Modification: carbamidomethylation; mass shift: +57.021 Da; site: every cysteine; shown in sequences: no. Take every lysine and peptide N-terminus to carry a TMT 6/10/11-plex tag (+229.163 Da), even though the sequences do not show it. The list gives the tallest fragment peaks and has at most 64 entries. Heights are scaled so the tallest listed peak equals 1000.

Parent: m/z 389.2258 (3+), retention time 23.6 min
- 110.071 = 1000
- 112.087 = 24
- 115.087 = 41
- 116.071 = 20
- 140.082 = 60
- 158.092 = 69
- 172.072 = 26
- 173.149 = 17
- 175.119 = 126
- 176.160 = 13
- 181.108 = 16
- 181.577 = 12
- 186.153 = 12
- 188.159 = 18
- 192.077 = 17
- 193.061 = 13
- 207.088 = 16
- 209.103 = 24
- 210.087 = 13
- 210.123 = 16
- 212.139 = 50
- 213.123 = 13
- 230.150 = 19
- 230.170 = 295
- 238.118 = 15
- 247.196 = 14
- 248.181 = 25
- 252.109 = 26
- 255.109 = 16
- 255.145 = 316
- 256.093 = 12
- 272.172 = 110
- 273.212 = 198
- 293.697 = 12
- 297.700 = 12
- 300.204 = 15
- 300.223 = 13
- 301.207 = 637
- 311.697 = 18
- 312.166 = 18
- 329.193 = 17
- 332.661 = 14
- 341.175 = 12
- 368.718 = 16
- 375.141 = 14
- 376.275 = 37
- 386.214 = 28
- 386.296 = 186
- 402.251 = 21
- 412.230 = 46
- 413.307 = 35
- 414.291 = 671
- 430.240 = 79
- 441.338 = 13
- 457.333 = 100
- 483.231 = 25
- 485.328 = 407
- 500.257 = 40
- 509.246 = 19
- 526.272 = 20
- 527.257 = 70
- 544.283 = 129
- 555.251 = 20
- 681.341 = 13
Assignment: ALAHNGTPR (98%)
Formula: C47[13C]4H85N16[15N]O14 | Monoisotopic mass: 1164.6566 Da | Explained intensity: 86% | Bonds covered: 7 of 8 | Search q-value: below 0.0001 | Species: Mus musculus
Assigned peaks: 175.12 = y1, 272.17 = y2, 430.24 = y4, 544.28 = y5, 681.34 = y6, 341.18 = y6++, 301.21 = b1, 414.29 = b2, 485.33 = b3, 311.70 = b4++, 368.72 = b5++, 158.09 = y1-NH3, 255.15 = y2-NH3, 412.23 = y4-H2O, 526.27 = y5-H2O, 527.26 = y5-NH3, 332.66 = y6-NH3++, 273.21 = a1, 386.30 = a2, 457.33 = a3, 172.07 = int(NG), 181.11 = int(AH-CO), 209.10 = int(AH), 252.11 = int(HN), 110.07 = imm H, 112.09 = imm R-NH3, 230.17 = tag ion

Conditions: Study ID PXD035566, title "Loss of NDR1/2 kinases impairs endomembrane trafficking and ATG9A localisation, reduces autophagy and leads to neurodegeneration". The sample was sourced from Mus musculus. Experimental condition: strain: C57BL/6J background; material: hippocampus; time: postnatal day 20; extract: total proteome (phospho-enrichment flow-through), high-pH reversed-phase fraction; tmt mix: 5 control and 5 Ndr1/2 double knockout hippocampi; fraction: high-pH fraction 4. Proteolytic enzyme: trypsin. Fragment spectra were generated by HCD and measured on Orbitrap Eclipse.